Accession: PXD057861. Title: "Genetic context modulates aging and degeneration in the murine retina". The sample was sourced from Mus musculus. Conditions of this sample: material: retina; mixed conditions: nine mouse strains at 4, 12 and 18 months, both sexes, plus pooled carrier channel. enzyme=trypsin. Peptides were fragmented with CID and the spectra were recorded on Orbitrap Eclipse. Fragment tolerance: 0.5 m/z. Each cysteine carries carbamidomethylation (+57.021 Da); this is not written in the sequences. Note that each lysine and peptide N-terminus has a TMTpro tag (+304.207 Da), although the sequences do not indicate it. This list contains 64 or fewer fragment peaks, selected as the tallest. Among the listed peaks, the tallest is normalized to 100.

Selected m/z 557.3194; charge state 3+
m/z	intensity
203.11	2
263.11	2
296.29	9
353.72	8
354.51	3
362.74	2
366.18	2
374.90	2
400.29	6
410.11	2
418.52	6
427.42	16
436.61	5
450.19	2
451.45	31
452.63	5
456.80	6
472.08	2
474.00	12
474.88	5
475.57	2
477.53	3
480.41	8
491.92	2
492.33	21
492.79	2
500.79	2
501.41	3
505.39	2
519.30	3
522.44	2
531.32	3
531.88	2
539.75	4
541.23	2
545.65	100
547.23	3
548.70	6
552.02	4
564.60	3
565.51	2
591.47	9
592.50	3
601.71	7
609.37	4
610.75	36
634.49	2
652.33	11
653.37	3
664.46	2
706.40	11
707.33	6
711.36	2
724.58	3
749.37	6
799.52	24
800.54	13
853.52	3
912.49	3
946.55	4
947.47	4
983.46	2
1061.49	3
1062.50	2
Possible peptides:
- LSFFFDGTK (near certain)
Mods: only the fixed ones
Elemental formula: C68[13C]14H122N12[15N]4O20
Calculated mass: 1668.9372 Da
Precursor mass error: -0.5 ppm
Share of listed intensity explained: 45%
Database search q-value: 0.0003
From protein: NFATC2-interacting protein (Nfatc2ip, O09130)
Organism: Mus musculus
Observed mass: 1668.936 Da
Order not shown by the fragments: G7-T8
Peaks accounted for: 400.29 b4^2+; 418.52 b1; 427.42 y5-H2O^2+; 451.45 y1; 452.63 y1 iso1; 474.00 b5^2+; 505.39 b2; 531.32 b6^2+; 591.47 y3-H2O; 609.37 y3; 610.75 b8^2+; 652.33 b3; 653.37 b3 iso1; 706.40 y4-H2O; 707.33 y4-H2O iso1; 724.58 y4; 799.52 b4; 800.54 b4 iso1; 946.55 b5; 1061.49 b6; 1062.50 b6 iso1